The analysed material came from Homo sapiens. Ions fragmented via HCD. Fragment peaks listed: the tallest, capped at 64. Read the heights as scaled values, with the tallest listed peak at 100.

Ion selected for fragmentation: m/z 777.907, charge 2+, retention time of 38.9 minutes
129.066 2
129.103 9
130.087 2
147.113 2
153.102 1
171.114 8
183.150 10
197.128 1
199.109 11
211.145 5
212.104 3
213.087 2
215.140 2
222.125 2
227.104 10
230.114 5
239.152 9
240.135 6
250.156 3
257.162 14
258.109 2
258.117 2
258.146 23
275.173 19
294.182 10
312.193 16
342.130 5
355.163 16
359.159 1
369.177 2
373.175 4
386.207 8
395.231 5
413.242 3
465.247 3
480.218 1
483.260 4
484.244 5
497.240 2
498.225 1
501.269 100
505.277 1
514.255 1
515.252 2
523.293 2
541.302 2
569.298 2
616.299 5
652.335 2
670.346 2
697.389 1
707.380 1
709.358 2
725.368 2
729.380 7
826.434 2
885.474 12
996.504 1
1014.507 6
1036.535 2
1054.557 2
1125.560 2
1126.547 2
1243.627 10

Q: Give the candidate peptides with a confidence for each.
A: TPITQEGVLDPEQK
Match confidence: secure
Next best: none close

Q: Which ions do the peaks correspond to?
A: 147.11 is y1; 275.17 is y2; 501.27 is y4; 616.30 is y5; 729.38 is y6; 885.47 is y8; 1014.51 is y9; 1243.63 is y11; 199.11 is b2; 312.19 is b3; 413.24 is b4; 541.30 is b5; 670.35 is b6; 826.43 is b8; 1054.56 is b10; 129.10 is y1-H2O; 130.09 is y1-NH3; 257.16 is y2-H2O; 258.15 is y2-NH3; 386.21 is y3-H2O; 483.26 is y4-H2O; 484.24 is y4-NH3; 996.50 is y9-H2O; 1125.56 is y10-NH3; 294.18 is b3-H2O; 395.23 is b4-H2O; 523.29 is b5-H2O; 652.34 is b6-H2O; 709.36 is b7-H2O; 1036.54 is b10-H2O; 171.11 is a2; 183.15 is PI-CO internal; 197.13 is IT-H2O internal; 211.15 is PI internal; 212.10 is TQ-H2O internal; 213.09 is DP internal; 215.14 is IT internal; 227.10 is PE internal; 230.11 is TQ internal; 258.11 is QE internal; 342.13 is DPE internal; 355.16 is PEQ internal; 359.16 is TQE internal; 569.30 is PITQE internal

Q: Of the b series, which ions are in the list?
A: b2, b3, b4, b5, b6, b8 and b10.

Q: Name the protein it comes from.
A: Outer dense fiber protein 4 (ODF4, Q2M2E3), residues 240 to 253.